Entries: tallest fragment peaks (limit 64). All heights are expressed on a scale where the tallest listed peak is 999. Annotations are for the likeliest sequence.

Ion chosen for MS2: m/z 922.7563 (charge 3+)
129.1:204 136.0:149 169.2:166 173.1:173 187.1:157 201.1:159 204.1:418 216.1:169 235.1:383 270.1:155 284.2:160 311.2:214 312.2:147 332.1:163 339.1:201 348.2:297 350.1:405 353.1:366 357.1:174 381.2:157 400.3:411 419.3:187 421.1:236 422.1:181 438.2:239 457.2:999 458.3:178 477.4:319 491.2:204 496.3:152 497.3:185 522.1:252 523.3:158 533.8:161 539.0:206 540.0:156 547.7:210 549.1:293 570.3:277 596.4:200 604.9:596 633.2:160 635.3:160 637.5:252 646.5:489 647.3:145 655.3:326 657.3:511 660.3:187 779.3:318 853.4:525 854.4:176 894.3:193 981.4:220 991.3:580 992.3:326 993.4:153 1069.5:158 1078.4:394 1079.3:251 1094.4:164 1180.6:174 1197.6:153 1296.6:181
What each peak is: 204.1 -> y2, 348.2 -> y4, 419.3 -> y5, 522.1 -> y6, 635.3 -> y7, 779.3 -> y9, 894.3 -> y10, 991.3 -> y11, 496.3 -> y11^2, 1078.4 -> y12, 216.1 -> b2, 353.1 -> b3, 660.3 -> b6, 381.2 -> b7^2, 981.4 -> b9, 491.2 -> b9^2, 1094.4 -> b10, 547.7 -> b10^2, 604.9 -> b11^2, 655.3 -> b12^2, 129.1 -> y1-H2O, 187.1 -> y2-NH3, 438.2 -> a4, 1180.6 -> a11, 136.0 -> imm. Y, 992.3 -> y11 13C, 1079.3 -> y12 13C
Rank 1: TNHIGHTGYLNTVT[+79.9663]VSPDGSLCASGGK
Probability correct: 55%
Alternative assignments: TNHIGHTGYLNT[+79.9663]VTVSPDGSLCASGGK (prob. 25%); TNHIGHTGYLNTVTVS[+79.9663]PDGSLCASGGK (prob. 20%)
The fragments leave the site open.

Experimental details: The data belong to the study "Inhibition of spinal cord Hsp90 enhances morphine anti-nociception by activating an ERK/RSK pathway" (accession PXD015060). organism=Mus musculus. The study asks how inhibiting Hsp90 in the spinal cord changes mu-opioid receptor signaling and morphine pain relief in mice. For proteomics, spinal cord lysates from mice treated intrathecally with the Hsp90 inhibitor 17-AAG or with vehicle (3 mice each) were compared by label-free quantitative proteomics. Recorded for this sample: material: spinal cord lysate; extract: SDS-PAGE gel slice, in-gel trypsin digest. Acquisition instrument: Orbitrap Fusion Lumos. Fragment m/z values are accurate only to about 0.5.